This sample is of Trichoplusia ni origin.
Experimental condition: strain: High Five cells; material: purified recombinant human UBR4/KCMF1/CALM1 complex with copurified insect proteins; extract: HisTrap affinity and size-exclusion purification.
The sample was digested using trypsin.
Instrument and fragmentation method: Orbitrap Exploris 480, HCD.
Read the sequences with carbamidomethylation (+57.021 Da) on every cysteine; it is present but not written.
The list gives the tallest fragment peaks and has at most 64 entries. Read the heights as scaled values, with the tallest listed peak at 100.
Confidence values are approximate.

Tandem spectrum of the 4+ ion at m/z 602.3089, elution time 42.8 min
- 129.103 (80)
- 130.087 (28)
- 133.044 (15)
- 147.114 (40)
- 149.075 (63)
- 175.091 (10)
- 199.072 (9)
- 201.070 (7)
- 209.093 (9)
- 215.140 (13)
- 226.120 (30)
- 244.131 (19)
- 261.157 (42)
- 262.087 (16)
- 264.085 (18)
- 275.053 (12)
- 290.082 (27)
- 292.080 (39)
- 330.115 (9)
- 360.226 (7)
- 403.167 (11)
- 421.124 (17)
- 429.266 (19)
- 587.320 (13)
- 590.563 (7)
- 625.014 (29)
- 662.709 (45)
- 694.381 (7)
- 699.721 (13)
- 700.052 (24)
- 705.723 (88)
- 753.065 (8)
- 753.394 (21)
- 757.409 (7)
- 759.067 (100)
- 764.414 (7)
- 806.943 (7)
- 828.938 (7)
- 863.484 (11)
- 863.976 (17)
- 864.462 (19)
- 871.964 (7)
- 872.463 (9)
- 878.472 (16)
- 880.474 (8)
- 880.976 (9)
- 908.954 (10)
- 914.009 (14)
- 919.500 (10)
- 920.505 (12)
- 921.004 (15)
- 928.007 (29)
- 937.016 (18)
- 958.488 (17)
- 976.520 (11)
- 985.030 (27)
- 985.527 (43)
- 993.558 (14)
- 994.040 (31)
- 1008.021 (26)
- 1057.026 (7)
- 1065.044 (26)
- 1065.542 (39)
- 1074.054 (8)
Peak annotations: [(759.067, "y19+++"), (705.723, "y18+++"), (129.103, "y1-H2O"), (662.709, "y17+++"), (261.157, "y2"), (147.114, "y1"), (292.080, "b2"), (928.007, "y16-H2O++"), (625.014, "y16+++"), (130.087, "y1-NH3"), (290.082, "CE internal"), (244.131, "y2-NH3"), (429.266, "y7++"), (937.016, "y16++"), (264.085, "a2"), (421.124, "b3"), (262.087, "CE-CO internal"), (133.044, "Imm-C(cam)"), (993.558, "y17++"), (215.140, "IT internal"), (587.320, "y15+++"), (403.167, "CEI internal"), (880.976, "y15++ M+1"), (872.463, "y15-NH3++ M+1"), (880.474, "y15++"), (694.381, "y12++"), (360.226, "y3"), (871.964, "y15-NH3++")]
Best candidate: MCEIITRDVTNSELREVVNK
Probability: 99%
Alternative assignments: none close
Mods: only the fixed ones
Calculated monoisotopic mass: 2405.2043 Da
Explained intensity: 56%
Backbone bonds with an ion: 10 of 19
From protein: Small ribosomal subunit protein eS1 (LOC113498677, A0A7E5W2S7)
Stretches of unproven order: T6-D8, V9-E13, L14-V17